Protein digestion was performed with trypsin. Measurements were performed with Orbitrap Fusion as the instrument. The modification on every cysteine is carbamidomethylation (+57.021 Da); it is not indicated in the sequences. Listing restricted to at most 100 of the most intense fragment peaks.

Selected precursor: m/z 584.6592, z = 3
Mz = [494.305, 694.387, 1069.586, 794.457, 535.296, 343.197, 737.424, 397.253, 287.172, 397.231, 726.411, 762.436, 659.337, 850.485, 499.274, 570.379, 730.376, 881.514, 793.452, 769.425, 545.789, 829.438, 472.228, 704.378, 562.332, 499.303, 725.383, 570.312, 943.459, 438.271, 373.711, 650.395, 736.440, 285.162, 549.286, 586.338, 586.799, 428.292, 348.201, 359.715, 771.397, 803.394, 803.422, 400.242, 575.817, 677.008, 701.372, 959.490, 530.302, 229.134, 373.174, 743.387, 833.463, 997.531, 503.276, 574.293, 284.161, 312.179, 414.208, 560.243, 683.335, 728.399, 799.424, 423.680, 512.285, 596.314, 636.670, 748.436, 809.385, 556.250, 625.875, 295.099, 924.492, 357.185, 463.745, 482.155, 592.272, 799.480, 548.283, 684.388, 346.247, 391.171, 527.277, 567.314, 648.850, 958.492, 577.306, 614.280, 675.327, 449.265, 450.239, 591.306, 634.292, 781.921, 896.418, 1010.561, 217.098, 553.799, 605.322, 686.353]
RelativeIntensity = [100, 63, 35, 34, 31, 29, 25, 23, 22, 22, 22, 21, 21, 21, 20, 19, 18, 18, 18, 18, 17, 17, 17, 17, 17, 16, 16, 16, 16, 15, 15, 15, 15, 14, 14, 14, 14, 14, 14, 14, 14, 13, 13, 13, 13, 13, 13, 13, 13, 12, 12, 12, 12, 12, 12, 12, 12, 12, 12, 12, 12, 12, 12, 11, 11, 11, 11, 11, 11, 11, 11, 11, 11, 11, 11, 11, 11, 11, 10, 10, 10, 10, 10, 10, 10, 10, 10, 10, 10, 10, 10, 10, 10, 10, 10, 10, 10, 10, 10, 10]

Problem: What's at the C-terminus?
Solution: Residue: lysine (K).

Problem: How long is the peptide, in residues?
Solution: 15 residues.

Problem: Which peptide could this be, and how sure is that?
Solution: TQLIVEAFNELPHLK [98%]

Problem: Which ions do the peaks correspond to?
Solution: 343.197 b3 | 348.201 int. LPH | 359.715 y6-H2O++ | 397.253 y3 | 438.271 b4-H2O | 494.305 y4 | 499.274 y8++ | 648.850 y11++ | 684.388 b6 | 736.440 y6 | 737.424 b7-H2O | 803.422 b14++ | 833.463 y7-NH3 | 850.485 y7 | 997.531 y8

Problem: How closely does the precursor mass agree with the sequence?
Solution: Theory gives m/z 584.6612; the error is then -3.4 ppm.

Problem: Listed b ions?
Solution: b3, b6 and b14.

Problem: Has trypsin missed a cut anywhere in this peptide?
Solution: No missed sites.